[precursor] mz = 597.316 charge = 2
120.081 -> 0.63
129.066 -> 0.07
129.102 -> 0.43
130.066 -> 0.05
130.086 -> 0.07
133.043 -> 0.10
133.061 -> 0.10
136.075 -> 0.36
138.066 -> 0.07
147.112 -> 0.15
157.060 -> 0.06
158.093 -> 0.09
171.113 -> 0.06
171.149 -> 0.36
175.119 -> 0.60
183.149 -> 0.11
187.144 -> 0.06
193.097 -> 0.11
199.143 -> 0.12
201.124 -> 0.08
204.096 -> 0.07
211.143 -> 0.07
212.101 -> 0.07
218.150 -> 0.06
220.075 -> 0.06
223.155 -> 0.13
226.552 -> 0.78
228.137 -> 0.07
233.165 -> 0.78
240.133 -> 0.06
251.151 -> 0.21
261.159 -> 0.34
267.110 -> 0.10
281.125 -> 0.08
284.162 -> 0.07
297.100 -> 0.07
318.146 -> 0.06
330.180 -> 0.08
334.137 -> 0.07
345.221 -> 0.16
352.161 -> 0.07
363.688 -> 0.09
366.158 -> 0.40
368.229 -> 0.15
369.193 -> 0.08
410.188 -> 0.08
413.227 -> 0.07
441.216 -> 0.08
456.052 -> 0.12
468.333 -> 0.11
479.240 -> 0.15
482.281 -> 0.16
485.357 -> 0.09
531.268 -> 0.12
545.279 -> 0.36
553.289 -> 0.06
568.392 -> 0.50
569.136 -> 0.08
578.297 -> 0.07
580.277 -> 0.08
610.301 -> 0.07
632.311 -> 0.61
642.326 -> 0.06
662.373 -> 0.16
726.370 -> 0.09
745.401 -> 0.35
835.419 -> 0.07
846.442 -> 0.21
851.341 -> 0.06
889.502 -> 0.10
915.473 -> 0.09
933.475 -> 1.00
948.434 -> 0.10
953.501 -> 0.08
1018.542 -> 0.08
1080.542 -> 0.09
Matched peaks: y1 +R = 175.119, y5 = 545.279, y6 +S = 632.311, y7 +L = 745.401, y8 +T = 846.442, y9 +S = 933.475, y10 +F = 1080.542, b2 +LF = 261.159, y1-NH3 = 158.093, y3-H2O = 413.227, y9-H2O = 915.473, b3-H2O = 330.180, a2 = 233.165, immonium F = 120.081
Match: LFSTLSGGQQR (0.65); else IFSTLSGGQQR (0.30)
Precursor neutral mass: 1192.617 Da

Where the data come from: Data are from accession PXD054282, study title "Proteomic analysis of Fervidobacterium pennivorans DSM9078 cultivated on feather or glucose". Species of origin: Fervidobacterium pennivorans DSM 9078. Sample conditions: strain: DSM 9078; genome: CP003260. Enzyme: trypsin. Which instrument? Orbitrap Exploris 480.